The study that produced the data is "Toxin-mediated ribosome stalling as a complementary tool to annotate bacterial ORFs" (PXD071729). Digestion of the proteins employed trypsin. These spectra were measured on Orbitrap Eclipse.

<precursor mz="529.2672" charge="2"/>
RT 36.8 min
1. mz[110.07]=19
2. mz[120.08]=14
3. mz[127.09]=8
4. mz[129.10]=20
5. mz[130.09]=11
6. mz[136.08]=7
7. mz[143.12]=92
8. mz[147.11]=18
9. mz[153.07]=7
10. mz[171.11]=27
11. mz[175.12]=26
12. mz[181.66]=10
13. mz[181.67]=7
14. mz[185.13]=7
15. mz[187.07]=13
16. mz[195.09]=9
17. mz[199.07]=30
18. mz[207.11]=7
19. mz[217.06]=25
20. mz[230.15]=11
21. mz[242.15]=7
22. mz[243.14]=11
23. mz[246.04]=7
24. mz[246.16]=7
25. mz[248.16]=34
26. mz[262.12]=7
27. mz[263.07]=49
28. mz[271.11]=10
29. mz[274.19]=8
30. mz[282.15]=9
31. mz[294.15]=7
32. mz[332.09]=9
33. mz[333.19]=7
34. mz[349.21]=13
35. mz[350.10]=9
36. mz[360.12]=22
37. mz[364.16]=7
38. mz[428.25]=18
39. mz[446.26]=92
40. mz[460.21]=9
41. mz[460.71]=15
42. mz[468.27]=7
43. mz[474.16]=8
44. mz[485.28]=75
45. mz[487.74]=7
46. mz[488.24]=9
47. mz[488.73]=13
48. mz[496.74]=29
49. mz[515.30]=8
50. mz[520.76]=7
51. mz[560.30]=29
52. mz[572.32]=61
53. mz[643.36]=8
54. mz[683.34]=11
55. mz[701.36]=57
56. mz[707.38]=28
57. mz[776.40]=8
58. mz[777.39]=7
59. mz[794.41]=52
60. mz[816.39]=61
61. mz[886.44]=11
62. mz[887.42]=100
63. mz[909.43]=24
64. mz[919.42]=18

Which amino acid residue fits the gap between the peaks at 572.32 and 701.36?
That is a gap of 129.04, so it matches glutamate (E) (residue mass 129.04).

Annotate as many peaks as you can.
143.12 is a(2), 171.11 is b(2), 175.12 is y(1), 185.13 is internal IA, 187.07 is internal AD, 242.15 is b(3), 243.14 is y(5)^2, 246.16 is y(2), 485.28 is y(5), 520.76 is precursor-NH3^2, 572.32 is y(6), 683.34 is y(7)-H2O, 701.36 is y(7), 816.39 is y(8), 887.42 is y(9)

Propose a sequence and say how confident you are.
GIADESPAAAR
Conf.: 0.99
Likely interfering peptide: M[Oxidation]DSFNPTTK, charge 2, m/z 528.74; its peaks: 147.11 is y(1), 248.16 is y(2), 263.07 is b(2), 349.21 is y(3), 350.10 is b(3), 446.26 is y(4), 560.30 is y(5), 707.38 is y(6), 794.41 is y(7), 909.43 is y(8)